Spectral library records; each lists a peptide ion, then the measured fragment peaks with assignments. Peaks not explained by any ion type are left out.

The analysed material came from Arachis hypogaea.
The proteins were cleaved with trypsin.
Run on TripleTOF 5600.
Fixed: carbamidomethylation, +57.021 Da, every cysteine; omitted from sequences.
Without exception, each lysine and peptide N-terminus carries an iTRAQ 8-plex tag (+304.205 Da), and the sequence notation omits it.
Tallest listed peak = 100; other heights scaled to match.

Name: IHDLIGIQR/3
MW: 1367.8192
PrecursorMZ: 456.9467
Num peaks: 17
110.072 100 immonium H
143.120 11 internal IG-28
158.092 4 y1-17
171.113 6 internal IG
175.119 17 y1
253.092 22 internal HD
284.198 7 internal LIG
390.306 10 a1
416.266 4 y3
418.296 54 b1
473.286 30 y4
555.358 5 b2
586.360 25 y5
670.380 31 b3
699.460 12 y6
783.464 7 b4
814.478 19 y7
Probability correct: 99%